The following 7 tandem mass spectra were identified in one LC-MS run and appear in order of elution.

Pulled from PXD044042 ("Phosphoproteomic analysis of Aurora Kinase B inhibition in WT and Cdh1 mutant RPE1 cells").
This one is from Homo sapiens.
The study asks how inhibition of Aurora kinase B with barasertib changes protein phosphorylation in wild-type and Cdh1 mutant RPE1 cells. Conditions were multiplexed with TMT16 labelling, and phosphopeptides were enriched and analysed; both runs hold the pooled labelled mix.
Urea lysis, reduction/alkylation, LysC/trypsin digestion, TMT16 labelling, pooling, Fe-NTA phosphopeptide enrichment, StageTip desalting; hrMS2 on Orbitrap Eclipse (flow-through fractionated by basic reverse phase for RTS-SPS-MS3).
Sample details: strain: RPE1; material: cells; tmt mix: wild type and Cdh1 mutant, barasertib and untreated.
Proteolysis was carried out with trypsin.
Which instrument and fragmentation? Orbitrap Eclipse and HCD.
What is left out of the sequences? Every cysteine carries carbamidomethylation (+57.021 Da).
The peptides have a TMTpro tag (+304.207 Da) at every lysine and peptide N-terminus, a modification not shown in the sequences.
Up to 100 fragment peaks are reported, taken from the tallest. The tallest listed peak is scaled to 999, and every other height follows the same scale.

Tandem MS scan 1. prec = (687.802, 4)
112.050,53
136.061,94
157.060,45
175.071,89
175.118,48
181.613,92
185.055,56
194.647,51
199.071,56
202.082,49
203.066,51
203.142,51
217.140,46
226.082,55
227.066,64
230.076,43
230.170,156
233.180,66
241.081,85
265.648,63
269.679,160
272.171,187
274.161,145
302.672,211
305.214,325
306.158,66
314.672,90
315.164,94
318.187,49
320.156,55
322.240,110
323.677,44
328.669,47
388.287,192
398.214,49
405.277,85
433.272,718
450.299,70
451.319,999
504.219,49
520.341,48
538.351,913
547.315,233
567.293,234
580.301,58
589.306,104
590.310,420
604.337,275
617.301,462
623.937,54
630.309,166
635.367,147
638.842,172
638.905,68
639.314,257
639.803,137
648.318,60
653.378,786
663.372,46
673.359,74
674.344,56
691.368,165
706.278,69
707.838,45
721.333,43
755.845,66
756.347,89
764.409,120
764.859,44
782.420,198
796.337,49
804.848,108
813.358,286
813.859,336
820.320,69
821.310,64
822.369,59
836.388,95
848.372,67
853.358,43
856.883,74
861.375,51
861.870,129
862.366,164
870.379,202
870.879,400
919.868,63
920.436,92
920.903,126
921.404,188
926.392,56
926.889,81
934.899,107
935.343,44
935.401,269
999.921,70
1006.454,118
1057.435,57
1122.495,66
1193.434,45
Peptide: QNGSNDSDRYS[+79.9663]DNEEDSK [99%]
Monoisotopic mass: 2747.1805 Da
Intensity explained: 55%
Taxon: Homo sapiens
Measured neutral mass: 2747.179 Da
Labelled peaks: y1 +K at 451.319 | y2 +S at 538.351 | y2++ at 269.679 | y3 +D at 653.378 | y4 +E at 782.420 | b1 +Q at 433.272 | b2 +N at 547.315 | b3 +G at 604.337 | b4 +S at 691.368 | b6 +ND at 920.436 | b8 +SD at 1122.495 | b9++ +R at 639.803 | b10++ +Y at 721.333 | y2-H2O at 520.341 | y3-H2O at 635.367 | y3-H2O++ at 318.187 | y4-H2O at 764.409 | y10-H3PO4++ at 764.859 | y11-H3PO4++ at 822.369 | y11-H2O++ at 862.366 | b4-H2O at 673.359 | b4-NH3 at 674.344 | b11-H3PO4++ at 755.845 | b12-H3PO4++ at 813.358 | b13-H3PO4++ at 870.379 | b14-H3PO4++ at 934.899 | a1 at 405.277 | a4 at 663.372 | internal DS-CO at 175.071 | internal DS-H2O at 185.055 | internal SN at 202.082 | internal DS at 203.066 | internal ND at 230.076 | intact tag at 305.214 | b11-H3PO4++ isotope at 756.347 | b12-H3PO4++ isotope at 813.859 | b13-H3PO4++ isotope at 870.879

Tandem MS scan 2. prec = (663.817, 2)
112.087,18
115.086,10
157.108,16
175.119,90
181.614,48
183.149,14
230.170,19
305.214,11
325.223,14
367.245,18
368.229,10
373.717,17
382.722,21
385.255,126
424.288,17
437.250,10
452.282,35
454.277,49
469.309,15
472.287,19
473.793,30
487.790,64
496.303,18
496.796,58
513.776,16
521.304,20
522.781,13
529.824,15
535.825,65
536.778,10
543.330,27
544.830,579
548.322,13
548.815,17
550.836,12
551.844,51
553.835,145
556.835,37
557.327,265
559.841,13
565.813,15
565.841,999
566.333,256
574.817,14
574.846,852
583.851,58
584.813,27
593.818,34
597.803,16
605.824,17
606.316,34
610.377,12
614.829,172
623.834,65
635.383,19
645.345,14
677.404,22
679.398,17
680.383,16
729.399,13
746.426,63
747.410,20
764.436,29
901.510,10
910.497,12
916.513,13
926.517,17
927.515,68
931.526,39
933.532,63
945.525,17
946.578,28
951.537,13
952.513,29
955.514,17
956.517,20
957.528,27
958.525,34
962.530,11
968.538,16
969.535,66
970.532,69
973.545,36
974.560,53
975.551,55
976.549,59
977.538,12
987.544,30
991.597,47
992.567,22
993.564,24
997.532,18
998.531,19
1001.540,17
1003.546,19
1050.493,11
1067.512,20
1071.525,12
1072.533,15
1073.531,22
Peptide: FS[+79.9663]RS[+79.9663]PIR [90%]
Monoisotopic mass: 1325.6219 Da
Intensity explained: 10%
Taxon: Homo sapiens
Measured neutral mass: 1325.619 Da
Labelled peaks: y1 +R at 175.119 | y3 +PI at 385.255 | b1 +F at 452.282 | y1-H2O at 157.108 | y3-H2O at 367.245 | y3-NH3 at 368.229 | y4-H3PO4 at 454.277 | y5-H3PO4 at 610.377 | b2-H3PO4 at 521.304 | b3-H3PO4 at 677.404 | a1 at 424.288 | precursor-H3PO4++ at 614.829 | Imm-R-NH3 at 112.087 | intact tag at 305.214

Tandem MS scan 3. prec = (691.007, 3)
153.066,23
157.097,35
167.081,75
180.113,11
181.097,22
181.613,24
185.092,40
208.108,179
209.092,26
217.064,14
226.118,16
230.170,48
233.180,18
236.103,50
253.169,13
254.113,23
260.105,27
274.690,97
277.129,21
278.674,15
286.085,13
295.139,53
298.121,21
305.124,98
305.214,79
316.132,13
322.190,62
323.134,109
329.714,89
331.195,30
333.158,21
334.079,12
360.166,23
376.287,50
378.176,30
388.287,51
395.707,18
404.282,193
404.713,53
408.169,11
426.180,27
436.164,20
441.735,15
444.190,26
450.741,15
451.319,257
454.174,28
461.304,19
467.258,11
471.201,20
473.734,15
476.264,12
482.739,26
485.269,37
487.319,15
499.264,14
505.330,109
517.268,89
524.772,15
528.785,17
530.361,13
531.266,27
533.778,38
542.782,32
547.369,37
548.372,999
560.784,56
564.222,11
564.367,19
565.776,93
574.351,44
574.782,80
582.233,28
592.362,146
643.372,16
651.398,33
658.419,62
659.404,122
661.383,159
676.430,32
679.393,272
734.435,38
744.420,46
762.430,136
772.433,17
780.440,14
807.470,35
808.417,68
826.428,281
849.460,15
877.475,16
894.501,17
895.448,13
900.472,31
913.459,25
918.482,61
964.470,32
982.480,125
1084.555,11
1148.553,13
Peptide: VTSSM[+15.9949]SS[+79.9663]PSMQPK [95%]
Monoisotopic mass: 2070.0024 Da
Intensity explained: 62%
Taxon: Homo sapiens
Measured neutral mass: 2069.999 Da
Labelled peaks: y1 +K at 451.319 | y2 +P at 548.372 | y2++ at 274.690 | y3 +Q at 676.430 | y4 +M at 807.470 | y5 +S at 894.501 | b1 +V at 404.282 | b2 +T at 505.330 | b3 +S at 592.362 | b4 +S at 679.393 | b5 +M[+15.9949] at 826.428 | b6 +S at 913.459 | y2-H2O at 530.361 | y3-H2O at 658.419 | y3-NH3 at 659.404 | y5-NH3 at 877.475 | b2-H2O at 487.319 | b3-H2O at 574.351 | b4-H2O at 661.383 | b5-CH4SO at 762.430 | b5-H2O at 808.417 | b6-CH4SO at 849.460 | b6-H2O at 895.448 | b7-H3PO4 at 982.480 | a1 at 376.287 | a3 at 564.367 | a4 at 651.398 | internal PS-CO at 157.097 | internal PS-H2O at 167.081 | internal PS at 185.092 | internal QP at 226.118 | internal MQ at 260.105 | internal PSM-H2O at 298.121 | internal PSM at 316.132 | internal PSMQ at 444.190 | intact tag at 305.214

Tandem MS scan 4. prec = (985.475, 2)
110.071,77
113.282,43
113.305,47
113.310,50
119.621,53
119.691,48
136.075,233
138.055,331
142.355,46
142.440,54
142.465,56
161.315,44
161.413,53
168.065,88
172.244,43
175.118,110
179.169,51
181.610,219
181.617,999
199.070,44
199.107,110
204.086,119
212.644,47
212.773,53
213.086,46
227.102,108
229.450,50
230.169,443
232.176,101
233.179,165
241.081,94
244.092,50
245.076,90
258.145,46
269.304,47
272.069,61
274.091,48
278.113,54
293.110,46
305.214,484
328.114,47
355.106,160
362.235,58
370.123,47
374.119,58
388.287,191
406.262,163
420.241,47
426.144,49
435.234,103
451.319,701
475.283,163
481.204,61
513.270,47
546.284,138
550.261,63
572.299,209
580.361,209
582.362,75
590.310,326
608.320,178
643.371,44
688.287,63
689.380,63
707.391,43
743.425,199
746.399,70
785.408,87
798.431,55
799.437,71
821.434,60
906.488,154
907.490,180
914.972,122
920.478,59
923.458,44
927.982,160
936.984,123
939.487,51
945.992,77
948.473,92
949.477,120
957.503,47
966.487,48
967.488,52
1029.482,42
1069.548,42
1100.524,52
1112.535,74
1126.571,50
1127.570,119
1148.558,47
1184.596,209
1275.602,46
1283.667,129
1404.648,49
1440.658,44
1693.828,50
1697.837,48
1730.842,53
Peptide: TS[+79.9663]DVGGYYYEK [98%]
Monoisotopic mass: 1968.9367 Da
Intensity explained: 28%
Taxon: Homo sapiens
Measured neutral mass: 1968.935 Da
Labelled peaks: y1 +K at 451.319 | y2 +E at 580.361 | y3 +Y at 743.425 | y4 +Y at 906.488 | y5 +Y at 1069.548 | y6 +G at 1126.571 | b1 +T at 406.262 | b3 +S[+79.9663]D at 688.287 | b2-H3PO4 at 475.283 | b3-H3PO4 at 590.310 | b4-H3PO4 at 689.380 | b5-H3PO4 at 746.399 | b7-H3PO4 at 966.487 | internal GGY at 278.113 | Imm-Y at 136.075 | intact tag at 305.214 | b7-H3PO4 isotope at 967.488

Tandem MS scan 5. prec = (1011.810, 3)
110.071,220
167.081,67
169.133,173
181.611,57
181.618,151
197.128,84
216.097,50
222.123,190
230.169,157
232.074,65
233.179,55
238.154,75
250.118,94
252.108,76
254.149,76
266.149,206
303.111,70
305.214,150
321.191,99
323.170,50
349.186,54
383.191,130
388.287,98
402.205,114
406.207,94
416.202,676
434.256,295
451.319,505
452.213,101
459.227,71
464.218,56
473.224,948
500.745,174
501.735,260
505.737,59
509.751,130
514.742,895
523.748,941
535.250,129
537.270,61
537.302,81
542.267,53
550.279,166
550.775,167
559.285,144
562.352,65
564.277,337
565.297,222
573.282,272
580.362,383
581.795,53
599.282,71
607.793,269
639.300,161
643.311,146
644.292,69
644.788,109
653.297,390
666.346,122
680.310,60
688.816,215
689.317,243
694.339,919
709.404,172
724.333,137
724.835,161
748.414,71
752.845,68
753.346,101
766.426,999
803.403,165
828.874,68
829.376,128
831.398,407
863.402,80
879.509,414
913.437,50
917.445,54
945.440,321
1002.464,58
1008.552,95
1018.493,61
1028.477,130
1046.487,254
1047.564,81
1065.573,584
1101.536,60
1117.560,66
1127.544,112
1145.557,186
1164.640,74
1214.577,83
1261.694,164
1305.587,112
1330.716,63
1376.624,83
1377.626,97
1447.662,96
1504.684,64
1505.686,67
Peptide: EMEHNTVCAAGTS[+79.9663]PVGEIGEEK [95%]
Monoisotopic mass: 3032.4117 Da
Intensity explained: 77%
Taxon: Homo sapiens
Measured neutral mass: 3032.408 Da
Labelled peaks: y1 +K at 451.319 | y2 +E at 580.362 | y3 +E at 709.404 | y4 +G at 766.426 | y5 +I at 879.509 | y6 +E at 1008.552 | y7 +G at 1065.573 | y8 +V at 1164.640 | y9 +P at 1261.694 | b1 +E at 434.256 | b2 +M at 565.297 | b3 +E at 694.339 | b4 +H at 831.398 | b4++ at 416.202 | b5 +N at 945.440 | b5++ at 473.224 | b6 +T at 1046.487 | b6++ at 523.748 | b7 +V at 1145.557 | b7++ at 573.282 | b8 +C at 1305.587 | b8++ at 653.297 | b9 +A at 1376.624 | b9++ at 688.816 | b10 +A at 1447.662 | b10++ at 724.333 | b11 +G at 1504.684 | b11++ at 752.845 | y2-H2O at 562.352 | y4-H2O at 748.414 | y7-H2O at 1047.564 | y10-H3PO4 at 1330.716 | b5-H2O++ at 464.218 | b6-H2O at 1028.477 | b6-H2O++ at 514.742 | b7-H2O at 1127.544 | b7-H2O++ at 564.277 | b8-H2O++ at 644.292 | b8-NH3++ at 644.788 | a2 at 537.302 | a3 at 666.346 | a4 at 803.403 | a5 at 917.445 | a6 at 1018.493 | a7 at 1117.560 | internal PV-CO at 169.133 | internal PV at 197.128 | internal NT at 216.097 | internal CA at 232.074 | internal HN at 252.108 | internal PVG at 254.149 | internal CAA at 303.111 | internal PVGE at 383.191 | Imm-H at 110.071 | intact tag at 305.214 | b9++ isotope at 689.317 | b10++ isotope at 724.835 | b11++ isotope at 753.346 | b9 isotope at 1377.626 | b11 isotope at 1505.686

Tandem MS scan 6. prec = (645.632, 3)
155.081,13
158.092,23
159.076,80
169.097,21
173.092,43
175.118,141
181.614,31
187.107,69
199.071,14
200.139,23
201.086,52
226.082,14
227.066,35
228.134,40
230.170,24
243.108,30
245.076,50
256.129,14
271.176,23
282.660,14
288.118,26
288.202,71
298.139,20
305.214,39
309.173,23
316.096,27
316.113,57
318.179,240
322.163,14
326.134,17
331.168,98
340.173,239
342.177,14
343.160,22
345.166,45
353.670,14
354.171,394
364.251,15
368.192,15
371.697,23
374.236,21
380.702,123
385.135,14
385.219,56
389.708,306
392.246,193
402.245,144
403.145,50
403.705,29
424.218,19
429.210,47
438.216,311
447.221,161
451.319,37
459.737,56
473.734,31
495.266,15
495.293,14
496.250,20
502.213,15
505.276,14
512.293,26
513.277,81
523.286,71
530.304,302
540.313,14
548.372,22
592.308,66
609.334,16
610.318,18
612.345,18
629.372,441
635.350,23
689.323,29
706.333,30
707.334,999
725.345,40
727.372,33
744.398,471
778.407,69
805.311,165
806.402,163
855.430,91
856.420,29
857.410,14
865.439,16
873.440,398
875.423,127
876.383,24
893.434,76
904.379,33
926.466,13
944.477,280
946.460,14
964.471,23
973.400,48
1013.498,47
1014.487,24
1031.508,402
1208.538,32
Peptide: SMS[+79.9663]DVSAEDVQNLR [99%]
Monoisotopic mass: 1933.8777 Da
Intensity explained: 66%
Taxon: Homo sapiens
Measured neutral mass: 1933.874 Da
Labelled peaks: y1 +R at 175.118 | y2 +L at 288.202 | y3 +N at 402.245 | y4 +Q at 530.304 | y5 +V at 629.372 | y6 +D at 744.398 | y7 +E at 873.440 | y8 +A at 944.477 | y9 +S at 1031.508 | b1 +S at 392.246 | b2 +M at 523.286 | b4 +S[+79.9663]D at 805.311 | b5 +V at 904.379 | y1-NH3 at 158.092 | y2-NH3 at 271.176 | y3-NH3 at 385.219 | y4-H2O at 512.293 | y4-NH3 at 513.277 | y5-NH3 at 612.345 | y6-NH3 at 727.372 | y7-H2O at 855.430 | y7-NH3 at 856.420 | y8-H2O at 926.466 | y9-H2O at 1013.498 | y9-NH3 at 1014.487 | b2-H2O at 505.276 | b3-H3PO4 at 592.308 | b4-H3PO4 at 707.334 | b5-H3PO4 at 806.402 | b6-H3PO4 at 893.434 | b6-H2O at 973.400 | b7-H3PO4 at 964.471 | b9-H3PO4 at 1208.538 | a1 at 364.251 | a2 at 495.293 | a5 at 876.383 | internal SA at 159.076 | internal VS-H2O at 169.097 | internal AE-CO at 173.092 | internal VS at 187.107 | internal VQ-CO at 200.139 | internal AE at 201.086 | internal ED-H2O at 227.066 | internal VQ at 228.134 | internal QN at 243.108 | internal ED at 245.076 | internal SAE at 288.118 | internal AED at 316.113 | internal VQN at 342.177 | internal DVQ at 343.160 | internal SAED at 403.145 | intact tag at 305.214

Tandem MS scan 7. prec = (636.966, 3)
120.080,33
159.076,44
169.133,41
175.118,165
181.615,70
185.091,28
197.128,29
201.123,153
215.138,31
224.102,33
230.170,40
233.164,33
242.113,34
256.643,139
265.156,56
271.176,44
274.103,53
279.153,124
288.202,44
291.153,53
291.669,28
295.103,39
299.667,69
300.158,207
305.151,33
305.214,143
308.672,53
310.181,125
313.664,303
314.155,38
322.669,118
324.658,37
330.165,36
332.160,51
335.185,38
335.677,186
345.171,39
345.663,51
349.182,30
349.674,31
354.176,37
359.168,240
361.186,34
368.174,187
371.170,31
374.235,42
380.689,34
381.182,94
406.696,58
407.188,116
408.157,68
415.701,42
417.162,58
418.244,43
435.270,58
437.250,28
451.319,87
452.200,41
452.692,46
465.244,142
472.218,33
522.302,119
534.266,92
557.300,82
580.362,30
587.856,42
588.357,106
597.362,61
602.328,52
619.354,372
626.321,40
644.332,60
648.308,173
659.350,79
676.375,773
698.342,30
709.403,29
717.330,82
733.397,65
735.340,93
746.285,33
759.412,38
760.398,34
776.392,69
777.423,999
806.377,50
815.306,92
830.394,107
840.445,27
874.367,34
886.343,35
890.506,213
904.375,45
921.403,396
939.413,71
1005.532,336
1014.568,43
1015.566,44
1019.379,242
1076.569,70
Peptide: CS[+79.9663]NSADITGPSFIR [99%]
Monoisotopic mass: 1907.8773 Da
Intensity explained: 56%
Taxon: Homo sapiens
Measured neutral mass: 1907.876 Da
Labelled peaks: y1 +R at 175.118 | y2 +I at 288.202 | y3 +F at 435.270 | y4 +S at 522.302 | y5 +P at 619.354 | y5++ at 310.181 | y6 +G at 676.375 | y7 +T at 777.423 | y8 +I at 890.506 | y9 +D at 1005.532 | y10 +A at 1076.569 | b1 +C at 465.244 | b3 +S[+79.9663]N at 746.285 | b6 +SAD at 1019.379 | y2-NH3 at 271.176 | y3-NH3 at 418.244 | y5-NH3 at 602.328 | y6-NH3 at 659.350 | y7-H2O at 759.412 | y7-NH3 at 760.398 | b2-H3PO4 at 534.266 | b3-H3PO4 at 648.308 | b4-H3PO4 at 735.340 | b4-H2O at 815.306 | b5-H3PO4 at 806.377 | b5-H2O at 886.343 | b6-H3PO4 at 921.403 | a1 at 437.250 | internal SA at 159.076 | internal PS at 185.091 | internal IT-H2O at 197.128 | internal IT at 215.138 | internal GPS-H2O at 224.102 | internal GPS at 242.113 | internal SAD at 274.103 | internal DIT at 330.165 | internal PSF at 332.160 | Imm-F at 120.080 | intact tag at 305.214